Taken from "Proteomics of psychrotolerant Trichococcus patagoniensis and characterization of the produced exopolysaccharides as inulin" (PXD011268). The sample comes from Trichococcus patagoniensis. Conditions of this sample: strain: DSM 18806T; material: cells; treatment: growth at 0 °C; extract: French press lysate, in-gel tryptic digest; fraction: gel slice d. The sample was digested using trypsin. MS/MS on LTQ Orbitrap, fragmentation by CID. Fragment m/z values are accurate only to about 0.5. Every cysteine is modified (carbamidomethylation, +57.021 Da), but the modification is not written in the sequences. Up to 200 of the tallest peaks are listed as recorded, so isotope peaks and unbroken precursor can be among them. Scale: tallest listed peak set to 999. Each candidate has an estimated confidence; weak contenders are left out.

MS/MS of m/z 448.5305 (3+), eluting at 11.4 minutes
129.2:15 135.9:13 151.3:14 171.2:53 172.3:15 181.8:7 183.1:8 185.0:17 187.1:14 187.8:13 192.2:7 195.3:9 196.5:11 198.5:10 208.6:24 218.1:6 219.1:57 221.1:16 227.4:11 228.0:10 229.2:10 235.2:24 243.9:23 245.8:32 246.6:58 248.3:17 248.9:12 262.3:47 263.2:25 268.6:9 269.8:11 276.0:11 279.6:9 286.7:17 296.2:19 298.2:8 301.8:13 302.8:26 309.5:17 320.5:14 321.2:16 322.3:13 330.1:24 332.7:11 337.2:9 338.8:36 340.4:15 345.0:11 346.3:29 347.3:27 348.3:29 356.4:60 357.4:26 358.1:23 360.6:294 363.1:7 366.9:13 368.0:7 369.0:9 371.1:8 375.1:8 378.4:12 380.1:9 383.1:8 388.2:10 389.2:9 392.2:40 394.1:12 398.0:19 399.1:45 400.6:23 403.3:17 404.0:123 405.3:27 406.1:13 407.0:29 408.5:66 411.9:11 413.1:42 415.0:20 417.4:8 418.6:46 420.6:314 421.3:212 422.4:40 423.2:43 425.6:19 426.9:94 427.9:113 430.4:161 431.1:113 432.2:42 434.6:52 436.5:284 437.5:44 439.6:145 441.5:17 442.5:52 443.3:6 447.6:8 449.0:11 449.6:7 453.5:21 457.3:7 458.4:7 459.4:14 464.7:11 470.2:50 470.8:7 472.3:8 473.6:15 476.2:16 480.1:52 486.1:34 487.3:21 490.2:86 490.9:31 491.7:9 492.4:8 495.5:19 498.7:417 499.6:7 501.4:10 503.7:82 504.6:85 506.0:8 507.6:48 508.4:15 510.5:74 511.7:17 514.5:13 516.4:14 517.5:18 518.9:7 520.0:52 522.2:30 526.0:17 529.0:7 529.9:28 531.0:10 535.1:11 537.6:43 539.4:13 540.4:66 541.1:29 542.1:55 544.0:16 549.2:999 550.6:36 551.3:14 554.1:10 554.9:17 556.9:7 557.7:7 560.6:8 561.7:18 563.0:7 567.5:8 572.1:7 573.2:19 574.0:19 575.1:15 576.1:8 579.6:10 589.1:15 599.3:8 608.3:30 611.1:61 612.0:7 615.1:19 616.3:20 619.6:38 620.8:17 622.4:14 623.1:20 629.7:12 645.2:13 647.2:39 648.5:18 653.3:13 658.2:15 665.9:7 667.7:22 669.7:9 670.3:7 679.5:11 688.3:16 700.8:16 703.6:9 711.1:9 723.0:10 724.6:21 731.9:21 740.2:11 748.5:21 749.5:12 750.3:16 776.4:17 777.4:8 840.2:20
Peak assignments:
549.2,y10^2
498.7,y9^2
420.6,y7^2
490.2,y9-H2O^2 or y9-NH3^2
219.1,a2
348.3,b3
Possible peptides:
  DMTGVGM[Oxidation]M[Oxidation]DAKR - 95%
Modifications: oxidation on M7 and oxidation on M8
Molecular formula: C51H90N16O20S3
Intensity explained: 26%
Cleavages seen: 3 of 11
Protein match: Elongation factor Ts (tsf, A0A2T5IK99)
Position in protein: 14-25
Residues the ladder does not order: D1-M2, G4-V5, G6-R12